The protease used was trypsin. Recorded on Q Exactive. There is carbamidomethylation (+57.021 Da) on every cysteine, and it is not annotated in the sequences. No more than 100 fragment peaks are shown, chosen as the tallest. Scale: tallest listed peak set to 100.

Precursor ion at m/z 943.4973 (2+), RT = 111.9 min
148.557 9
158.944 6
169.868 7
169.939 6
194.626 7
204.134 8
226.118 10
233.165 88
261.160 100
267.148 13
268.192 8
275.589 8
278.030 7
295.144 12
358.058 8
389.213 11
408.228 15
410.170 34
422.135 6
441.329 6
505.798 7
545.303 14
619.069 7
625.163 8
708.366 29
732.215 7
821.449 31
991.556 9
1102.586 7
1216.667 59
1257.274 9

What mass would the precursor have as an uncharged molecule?
A neutral mass of 1884.980 Da follows from (m/z − 1.00728) × 2.

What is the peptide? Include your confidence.
FLFFDPQGILYGVANGK (99%)

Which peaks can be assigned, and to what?
204.134 (y2 +GK), 389.213 (y4 +AN), 545.303 (y6 +GV), 708.366 (y7 +Y), 821.449 (y8 +L), 991.556 (y10 +GI), 1216.667 (y12 +PQ), 261.160 (b2 +FL), 408.228 (b3 +F), 1102.586 (y11-NH3), 233.165 (a2), 226.118 (internal PQ), 267.148 (internal FF-CO), 295.144 (internal FF), 410.170 (internal FFD)

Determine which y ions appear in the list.
y2, y4, y6, y7, y8, y10 and y12.

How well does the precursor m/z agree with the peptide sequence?
Computed m/z 943.4960, giving +1.4 ppm error.

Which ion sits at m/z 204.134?
m/z 204.134 is assigned as y2, that is, the last 2 residues (GK), charge 1+.